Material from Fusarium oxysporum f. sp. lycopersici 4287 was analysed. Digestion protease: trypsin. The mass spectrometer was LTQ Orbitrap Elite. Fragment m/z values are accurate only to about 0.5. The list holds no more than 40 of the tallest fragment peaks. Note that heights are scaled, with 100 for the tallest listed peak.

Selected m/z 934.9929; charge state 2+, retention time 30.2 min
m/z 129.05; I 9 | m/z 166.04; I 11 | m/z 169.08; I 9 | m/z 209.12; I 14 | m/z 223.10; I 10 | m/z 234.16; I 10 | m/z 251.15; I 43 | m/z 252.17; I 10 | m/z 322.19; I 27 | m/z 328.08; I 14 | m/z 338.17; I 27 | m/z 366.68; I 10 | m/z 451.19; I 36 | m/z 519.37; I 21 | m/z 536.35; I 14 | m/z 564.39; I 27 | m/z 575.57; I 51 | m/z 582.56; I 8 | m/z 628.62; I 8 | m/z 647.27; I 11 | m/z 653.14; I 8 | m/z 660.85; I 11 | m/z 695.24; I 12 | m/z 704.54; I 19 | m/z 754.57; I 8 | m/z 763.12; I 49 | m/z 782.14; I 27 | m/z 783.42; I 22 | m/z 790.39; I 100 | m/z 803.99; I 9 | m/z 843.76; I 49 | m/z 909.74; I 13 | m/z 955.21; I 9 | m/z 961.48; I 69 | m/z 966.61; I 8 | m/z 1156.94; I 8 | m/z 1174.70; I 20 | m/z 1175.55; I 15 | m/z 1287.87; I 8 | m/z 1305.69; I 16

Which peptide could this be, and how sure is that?
LHAEIMPVTTEKPTSSK - 99%

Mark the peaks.
129.05 [y1-H2O]; 223.10 [a2]; 234.16 [y2]; 251.15 [b2]; 322.19 [b3]; 451.19 [b4]; 519.37 [y5]; 536.35 [a5]; 564.39 [b5]; 647.27 [y6]; 695.24 [b6]; 961.48 [y9-NH3]; 1174.70 [y11]; 1175.55 [y11 M+1]; 1305.69 [y12]

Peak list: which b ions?
b2, b3, b4, b5 and b6.